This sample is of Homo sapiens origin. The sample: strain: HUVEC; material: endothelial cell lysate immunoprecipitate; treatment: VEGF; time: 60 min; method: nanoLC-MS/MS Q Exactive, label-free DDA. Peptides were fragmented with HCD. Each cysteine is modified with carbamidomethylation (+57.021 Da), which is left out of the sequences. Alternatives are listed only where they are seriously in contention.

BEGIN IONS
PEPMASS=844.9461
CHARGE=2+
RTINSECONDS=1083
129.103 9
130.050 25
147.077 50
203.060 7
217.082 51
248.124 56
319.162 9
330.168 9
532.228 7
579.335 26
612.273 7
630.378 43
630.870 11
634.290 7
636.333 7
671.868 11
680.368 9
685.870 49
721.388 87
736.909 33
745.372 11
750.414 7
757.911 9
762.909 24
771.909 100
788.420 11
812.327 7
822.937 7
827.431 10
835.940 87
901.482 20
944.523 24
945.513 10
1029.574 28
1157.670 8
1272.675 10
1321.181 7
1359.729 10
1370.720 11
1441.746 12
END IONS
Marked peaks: {"771.909": "b14++", "721.388": "b13++", "835.940": "prec-H2O++", "248.124": "y2", "217.082": "b2", "147.077": "y1", "685.870": "b12++", "736.909": "y13++", "1029.574": "y9", "579.335": "y10++", "130.050": "y1-NH3", "762.909": "b14-H2O++", "944.523": "b8", "901.482": "y8", "788.420": "b7", "1370.720": "b12", "745.372": "y7", "1359.729": "y12", "319.162": "y3", "680.368": "y12++", "330.168": "b3", "1157.670": "y10", "636.333": "b11++", "532.228": "b5"}
Peptide call: SELSDKKRPETVATQ
Confidence: high
Mods: none | Formula: C70H121N21O27 | Theoretical neutral mass: 1687.8741 Da | Error: +2.1 ppm | Bonds covered: 10 of 14 | Protein match: Unconventional myosin-Ic (MYO1C, O00159) | Location: 589-603